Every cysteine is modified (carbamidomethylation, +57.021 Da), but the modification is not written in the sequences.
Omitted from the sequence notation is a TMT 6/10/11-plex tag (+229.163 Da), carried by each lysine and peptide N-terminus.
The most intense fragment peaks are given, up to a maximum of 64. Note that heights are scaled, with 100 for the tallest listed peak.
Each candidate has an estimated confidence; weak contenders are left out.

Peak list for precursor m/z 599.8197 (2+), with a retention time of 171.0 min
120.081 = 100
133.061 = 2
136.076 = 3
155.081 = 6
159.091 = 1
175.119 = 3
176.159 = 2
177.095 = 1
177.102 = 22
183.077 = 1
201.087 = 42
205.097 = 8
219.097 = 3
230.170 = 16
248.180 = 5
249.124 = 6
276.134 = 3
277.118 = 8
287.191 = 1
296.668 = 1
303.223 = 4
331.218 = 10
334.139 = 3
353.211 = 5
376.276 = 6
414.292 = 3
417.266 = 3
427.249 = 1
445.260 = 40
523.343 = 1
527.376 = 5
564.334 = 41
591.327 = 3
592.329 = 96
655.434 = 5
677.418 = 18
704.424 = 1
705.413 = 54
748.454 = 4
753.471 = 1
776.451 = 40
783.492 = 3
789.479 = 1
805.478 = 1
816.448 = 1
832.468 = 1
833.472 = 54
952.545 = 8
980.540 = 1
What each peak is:
y(2) +EA: 219.097
b(1) +T: 331.218
b(2) +N: 445.260
b(3) +F: 592.329
b(4) +L: 705.413
b(5) +A: 776.451
b(6) +G: 833.472
b(7) +F: 980.540
y(2)-H2O: 201.087
b(2)-H2O: 427.249
b(6)-NH3: 816.448
a(1): 303.223
a(2): 417.266
a(3): 564.334
a(4): 677.418
a(5): 748.454
a(6): 805.478
a(7): 952.545
int(GF-CO): 177.102
int(GF): 205.097
int(FE-CO): 249.124
int(AGF): 276.134
int(FE): 277.118
int(GFE): 334.139
imm(F): 120.081
tag ion: 230.170
Matches:
- TNFLAGFEA (confident)
PTMs: only the fixed ones | Calculated monoisotopic mass: 1197.6233 Da | Mass error: +1.3 ppm | Backbone bonds with an ion: 7 of 8 | Organism: Homo sapiens | Observed mass: 1197.625 Da | Residues whose order the peaks leave open: E8-A9

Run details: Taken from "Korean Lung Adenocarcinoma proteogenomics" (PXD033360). This one is from Homo sapiens. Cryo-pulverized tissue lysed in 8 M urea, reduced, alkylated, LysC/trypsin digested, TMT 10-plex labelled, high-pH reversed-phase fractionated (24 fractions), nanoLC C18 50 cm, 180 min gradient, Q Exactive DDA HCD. Conditions of this sample: material: lung tissue; clinical group: never-smoker lung adenocarcinoma without EGFR or ALK alteration; extract: tryptic peptides, high-pH reversed-phase fraction, global proteome; fraction: 6. enzyme=trypsin. Spectra were recorded on Q Exactive using HCD fragmentation.